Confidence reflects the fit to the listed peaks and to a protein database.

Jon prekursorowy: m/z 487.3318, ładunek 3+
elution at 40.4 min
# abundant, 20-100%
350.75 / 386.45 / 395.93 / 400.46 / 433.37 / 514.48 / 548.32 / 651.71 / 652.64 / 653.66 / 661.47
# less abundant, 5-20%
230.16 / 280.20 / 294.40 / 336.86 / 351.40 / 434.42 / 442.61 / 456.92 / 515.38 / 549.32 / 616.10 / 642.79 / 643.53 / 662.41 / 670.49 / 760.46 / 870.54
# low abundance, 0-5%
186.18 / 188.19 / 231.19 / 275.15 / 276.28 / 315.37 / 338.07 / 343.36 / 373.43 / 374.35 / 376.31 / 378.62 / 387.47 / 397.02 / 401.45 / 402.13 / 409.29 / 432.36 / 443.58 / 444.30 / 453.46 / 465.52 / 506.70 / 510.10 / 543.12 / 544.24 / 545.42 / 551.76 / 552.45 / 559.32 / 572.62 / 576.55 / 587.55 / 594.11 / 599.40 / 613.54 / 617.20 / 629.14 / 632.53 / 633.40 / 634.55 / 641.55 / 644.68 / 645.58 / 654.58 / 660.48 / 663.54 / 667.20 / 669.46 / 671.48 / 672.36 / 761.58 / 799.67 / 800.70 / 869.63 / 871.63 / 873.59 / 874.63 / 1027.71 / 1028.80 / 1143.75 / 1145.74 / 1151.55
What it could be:
  (tmt)-K(tmt)VIEVGK(tmt) | probable, 85%
PTMs: a TMT 6/10/11-plex tag on the N-terminus, a TMT 6/10/11-plex tag on K1 and a TMT 6/10/11-plex tag on K7; Theoretical neutral mass: 1458.9742 Da; Error: -0.5 ppm; Bonds covered: 4 of 6; Residues whose order the peaks leave open: V2-I3, E4-V5
Fragment ions:
514.48,b5^2
433.37,y2
400.46,b3^2
661.47,y4
294.40,b1^2
434.42,y2 iso1
662.41,y4 iso1
873.59,y6
587.55,b1
1027.71,b5
799.67,b3
543.12,b6^2
376.31,y1
1028.80,b5 iso1
800.70,b3 iso1

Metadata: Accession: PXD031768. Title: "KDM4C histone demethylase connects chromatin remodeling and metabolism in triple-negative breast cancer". The sample is from Homo sapiens. Proteolysis: trypsin. Precursors were fragmented using CID; instrument: LTQ Orbitrap Velos. MS2 resolution: low (0.5 m/z tolerance).